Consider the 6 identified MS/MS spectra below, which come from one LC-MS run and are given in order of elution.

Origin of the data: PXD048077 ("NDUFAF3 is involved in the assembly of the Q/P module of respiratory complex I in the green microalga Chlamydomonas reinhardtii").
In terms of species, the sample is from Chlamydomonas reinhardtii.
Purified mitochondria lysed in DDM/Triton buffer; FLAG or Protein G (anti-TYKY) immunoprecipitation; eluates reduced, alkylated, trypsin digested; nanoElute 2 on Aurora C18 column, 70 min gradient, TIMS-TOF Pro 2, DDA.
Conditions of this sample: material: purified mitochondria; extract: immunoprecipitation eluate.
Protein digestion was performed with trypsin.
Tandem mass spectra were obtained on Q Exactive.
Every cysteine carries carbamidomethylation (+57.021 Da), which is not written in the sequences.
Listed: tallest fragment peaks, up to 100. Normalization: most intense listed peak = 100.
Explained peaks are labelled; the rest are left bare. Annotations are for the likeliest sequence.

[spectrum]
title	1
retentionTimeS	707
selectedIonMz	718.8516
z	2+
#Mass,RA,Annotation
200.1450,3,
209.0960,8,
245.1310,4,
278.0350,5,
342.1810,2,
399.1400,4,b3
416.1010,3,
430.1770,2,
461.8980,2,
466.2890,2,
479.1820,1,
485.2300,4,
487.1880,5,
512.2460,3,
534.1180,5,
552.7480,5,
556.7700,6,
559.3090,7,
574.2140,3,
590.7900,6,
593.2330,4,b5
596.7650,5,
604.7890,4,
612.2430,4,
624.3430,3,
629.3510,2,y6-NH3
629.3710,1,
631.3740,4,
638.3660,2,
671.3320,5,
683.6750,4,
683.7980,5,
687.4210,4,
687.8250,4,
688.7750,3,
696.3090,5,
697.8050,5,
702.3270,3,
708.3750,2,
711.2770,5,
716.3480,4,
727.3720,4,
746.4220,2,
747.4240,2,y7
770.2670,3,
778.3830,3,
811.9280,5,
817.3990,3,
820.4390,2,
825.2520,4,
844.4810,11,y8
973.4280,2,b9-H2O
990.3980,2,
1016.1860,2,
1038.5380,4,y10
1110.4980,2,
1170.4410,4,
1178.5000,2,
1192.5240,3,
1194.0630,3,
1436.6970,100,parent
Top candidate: TCHGHPTLSEAVK, good, 90%
Mods: only the fixed ones
Backbone bonds with an ion: 3 of 12
Protein: Dihydrolipoyl dehydrogenase (CHLRE_18g749847v5, A8J1T4)
Residues: 476-488
Taxon: Chlamydomonas reinhardtii
Order not fixed by the main ion series: T1-H3, G4-H5, T7-K13

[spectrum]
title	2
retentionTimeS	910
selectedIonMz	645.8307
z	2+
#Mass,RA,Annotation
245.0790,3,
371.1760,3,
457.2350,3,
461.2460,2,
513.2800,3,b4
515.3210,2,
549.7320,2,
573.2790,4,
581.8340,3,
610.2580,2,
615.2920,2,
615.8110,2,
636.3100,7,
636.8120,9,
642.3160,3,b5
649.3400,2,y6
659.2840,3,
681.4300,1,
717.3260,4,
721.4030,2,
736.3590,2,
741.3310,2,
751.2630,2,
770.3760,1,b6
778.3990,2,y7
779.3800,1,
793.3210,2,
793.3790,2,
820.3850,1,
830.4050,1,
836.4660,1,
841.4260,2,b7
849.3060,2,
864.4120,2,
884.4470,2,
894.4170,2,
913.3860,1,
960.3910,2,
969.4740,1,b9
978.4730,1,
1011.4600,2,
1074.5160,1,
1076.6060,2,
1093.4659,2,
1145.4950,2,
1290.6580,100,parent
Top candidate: RQLDEQAAGFR, good, 90%
Mods: none
Backbone bonds with an ion: 5 of 10
Protein: Uncharacterized protein (CHLRE_18g749797v5, A0A2K3CNK3)
Residues: 324-334
Taxon: Chlamydomonas reinhardtii
Order not fixed by the main ion series: R1-D4, A8-G9, F10-R11

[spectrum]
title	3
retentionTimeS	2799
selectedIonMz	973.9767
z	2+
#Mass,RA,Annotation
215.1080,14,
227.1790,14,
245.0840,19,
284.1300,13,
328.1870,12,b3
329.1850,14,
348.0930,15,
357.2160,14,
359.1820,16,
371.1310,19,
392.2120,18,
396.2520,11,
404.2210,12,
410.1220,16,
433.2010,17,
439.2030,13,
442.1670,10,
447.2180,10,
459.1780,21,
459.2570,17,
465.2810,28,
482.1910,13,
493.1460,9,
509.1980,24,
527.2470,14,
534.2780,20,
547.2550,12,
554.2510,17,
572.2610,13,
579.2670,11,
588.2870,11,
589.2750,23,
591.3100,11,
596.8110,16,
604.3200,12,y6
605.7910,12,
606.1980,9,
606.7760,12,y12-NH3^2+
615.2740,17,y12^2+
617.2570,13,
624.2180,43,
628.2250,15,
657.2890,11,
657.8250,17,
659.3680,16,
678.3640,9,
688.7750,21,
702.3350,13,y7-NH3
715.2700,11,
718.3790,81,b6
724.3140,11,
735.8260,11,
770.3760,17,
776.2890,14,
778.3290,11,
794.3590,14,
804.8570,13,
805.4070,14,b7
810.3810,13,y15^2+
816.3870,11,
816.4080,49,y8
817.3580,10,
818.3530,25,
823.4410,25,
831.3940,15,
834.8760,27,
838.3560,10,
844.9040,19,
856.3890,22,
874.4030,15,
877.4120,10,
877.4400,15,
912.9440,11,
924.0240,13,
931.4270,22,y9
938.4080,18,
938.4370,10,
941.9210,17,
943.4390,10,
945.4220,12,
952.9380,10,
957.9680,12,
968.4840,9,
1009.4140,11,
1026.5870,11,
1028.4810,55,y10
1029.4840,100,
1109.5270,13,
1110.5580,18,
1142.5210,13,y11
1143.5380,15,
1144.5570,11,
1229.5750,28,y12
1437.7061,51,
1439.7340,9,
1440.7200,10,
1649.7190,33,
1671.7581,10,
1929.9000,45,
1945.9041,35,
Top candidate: DVLYNLSNPDPDAEASVK, good, 90%
Mods: none
Backbone bonds with an ion: 7 of 17
Protein: Uncharacterized protein (CHLRE_13g581600v5, A8HTX7)
Residues: 38-55
Taxon: Chlamydomonas reinhardtii
Order not fixed by the main ion series: D1-L3, Y4-L6, P11-D12, A13-K18

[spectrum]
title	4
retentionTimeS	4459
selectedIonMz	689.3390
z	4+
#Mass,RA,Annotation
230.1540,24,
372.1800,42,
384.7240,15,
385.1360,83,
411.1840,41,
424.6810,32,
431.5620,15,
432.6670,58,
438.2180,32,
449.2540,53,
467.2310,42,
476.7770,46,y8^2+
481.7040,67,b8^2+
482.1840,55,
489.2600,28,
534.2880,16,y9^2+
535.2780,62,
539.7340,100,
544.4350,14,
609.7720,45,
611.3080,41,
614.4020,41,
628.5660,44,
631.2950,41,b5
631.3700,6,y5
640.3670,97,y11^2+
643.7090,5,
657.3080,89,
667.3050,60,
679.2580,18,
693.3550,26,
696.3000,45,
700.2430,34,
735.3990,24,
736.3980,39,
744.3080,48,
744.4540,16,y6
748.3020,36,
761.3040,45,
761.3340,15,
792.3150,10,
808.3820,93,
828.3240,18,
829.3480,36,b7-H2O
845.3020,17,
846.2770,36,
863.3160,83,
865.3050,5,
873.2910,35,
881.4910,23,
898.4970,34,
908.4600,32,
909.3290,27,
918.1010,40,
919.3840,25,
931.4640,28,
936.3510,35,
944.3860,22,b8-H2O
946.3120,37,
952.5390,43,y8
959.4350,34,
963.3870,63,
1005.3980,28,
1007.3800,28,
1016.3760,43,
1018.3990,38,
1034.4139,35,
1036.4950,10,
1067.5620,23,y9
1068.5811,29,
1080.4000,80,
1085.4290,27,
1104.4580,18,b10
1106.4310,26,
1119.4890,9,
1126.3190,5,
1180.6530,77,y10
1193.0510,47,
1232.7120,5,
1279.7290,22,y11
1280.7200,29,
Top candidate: VCKENESDAAIEEVLDAHLEELIK, good, 90%
Mods: only the fixed ones
Backbone bonds with an ion: 9 of 23
Protein: Mitochondrial NADH:ubiquinone oxidoreductase 18 kDa subunit (CHLRE_13g568800v5, Q6UKY3)
Residues: 98-121
Taxon: Chlamydomonas reinhardtii
Order not fixed by the main ion series: V1-N5, E6-D8, I11-E13, A17-H18, E20-K24

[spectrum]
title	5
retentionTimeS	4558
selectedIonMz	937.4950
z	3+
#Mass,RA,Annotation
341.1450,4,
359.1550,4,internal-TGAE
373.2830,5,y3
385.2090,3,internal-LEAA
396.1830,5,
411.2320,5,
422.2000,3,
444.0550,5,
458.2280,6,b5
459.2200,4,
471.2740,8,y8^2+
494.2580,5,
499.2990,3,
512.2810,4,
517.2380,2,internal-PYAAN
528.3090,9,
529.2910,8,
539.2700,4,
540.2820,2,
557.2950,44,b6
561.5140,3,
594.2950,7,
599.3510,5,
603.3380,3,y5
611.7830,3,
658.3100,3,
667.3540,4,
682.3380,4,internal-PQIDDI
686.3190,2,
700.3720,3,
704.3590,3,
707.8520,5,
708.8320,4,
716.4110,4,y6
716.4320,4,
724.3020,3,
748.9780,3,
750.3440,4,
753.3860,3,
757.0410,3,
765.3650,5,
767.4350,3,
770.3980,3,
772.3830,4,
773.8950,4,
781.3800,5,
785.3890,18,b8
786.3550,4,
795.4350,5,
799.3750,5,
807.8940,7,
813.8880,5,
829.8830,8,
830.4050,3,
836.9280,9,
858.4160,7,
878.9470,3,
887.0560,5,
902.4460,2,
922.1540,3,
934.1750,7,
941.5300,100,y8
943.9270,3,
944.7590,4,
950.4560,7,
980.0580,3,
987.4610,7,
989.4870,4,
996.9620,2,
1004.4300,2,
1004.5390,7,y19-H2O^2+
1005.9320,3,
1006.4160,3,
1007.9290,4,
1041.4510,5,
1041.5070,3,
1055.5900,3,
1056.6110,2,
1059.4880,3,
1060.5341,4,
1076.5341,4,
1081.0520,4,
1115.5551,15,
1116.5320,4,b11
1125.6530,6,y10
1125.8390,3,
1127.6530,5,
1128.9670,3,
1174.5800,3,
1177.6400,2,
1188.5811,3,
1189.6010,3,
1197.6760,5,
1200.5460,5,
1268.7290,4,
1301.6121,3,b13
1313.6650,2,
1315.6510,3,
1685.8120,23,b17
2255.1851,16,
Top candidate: VTGAEVPMPYAANLEAAALPQIDDIIK, good, 90%
Mods: none
Backbone bonds with an ion: 10 of 26
Protein: Pyruvate dehydrogenase E1 component subunit beta (CHLRE_16g677026v5, A8JBC6)
Residues: 321-347
Taxon: Chlamydomonas reinhardtii
Order not fixed by the main ion series: V1-E5, P7-M8, P9-A11, A12-N13, L14-A17, A18-L19, P20-Q21, I25-K27

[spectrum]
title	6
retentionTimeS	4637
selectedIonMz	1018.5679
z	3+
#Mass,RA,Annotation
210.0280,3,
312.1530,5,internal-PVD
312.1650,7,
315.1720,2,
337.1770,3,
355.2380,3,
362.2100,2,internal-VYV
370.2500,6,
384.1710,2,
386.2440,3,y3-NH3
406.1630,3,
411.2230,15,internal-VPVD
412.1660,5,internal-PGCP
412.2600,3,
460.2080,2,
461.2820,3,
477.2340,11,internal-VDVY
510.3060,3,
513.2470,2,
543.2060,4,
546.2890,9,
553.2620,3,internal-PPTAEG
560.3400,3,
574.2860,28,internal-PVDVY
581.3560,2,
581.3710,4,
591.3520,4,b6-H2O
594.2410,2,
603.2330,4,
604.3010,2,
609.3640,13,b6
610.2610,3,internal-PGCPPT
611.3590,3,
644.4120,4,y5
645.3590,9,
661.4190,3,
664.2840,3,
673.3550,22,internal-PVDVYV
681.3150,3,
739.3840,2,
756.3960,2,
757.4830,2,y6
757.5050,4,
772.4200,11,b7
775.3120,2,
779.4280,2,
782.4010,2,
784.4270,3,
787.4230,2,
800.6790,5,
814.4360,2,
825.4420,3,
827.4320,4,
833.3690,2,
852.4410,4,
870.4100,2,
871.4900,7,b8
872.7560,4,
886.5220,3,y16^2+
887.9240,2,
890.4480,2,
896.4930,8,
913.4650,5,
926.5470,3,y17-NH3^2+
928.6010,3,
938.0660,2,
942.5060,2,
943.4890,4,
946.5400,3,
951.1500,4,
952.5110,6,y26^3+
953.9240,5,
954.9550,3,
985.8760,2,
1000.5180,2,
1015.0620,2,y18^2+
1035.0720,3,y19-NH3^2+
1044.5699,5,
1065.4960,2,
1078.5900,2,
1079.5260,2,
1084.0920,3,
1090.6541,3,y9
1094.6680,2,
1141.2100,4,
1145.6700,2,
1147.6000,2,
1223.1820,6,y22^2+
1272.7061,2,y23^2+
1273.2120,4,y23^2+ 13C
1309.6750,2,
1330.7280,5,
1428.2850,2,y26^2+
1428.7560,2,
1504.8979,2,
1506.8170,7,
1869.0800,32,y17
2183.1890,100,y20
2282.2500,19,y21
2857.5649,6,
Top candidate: VVPVDVYVPGCPPTAEGLLYGLLQLQKK, good, 90%
Mods: only the fixed ones
Backbone bonds with an ion: 11 of 27
Protein: NADH:ubiquinone oxidoreductase subunit 10 (CHLRE_12g492300v5, Q6V9B0)
Residues: 124-151
Taxon: Chlamydomonas reinhardtii
Order not fixed by the main ion series: P3-D5, P9-G10, P13-L19, Y20-L22, Q24-K28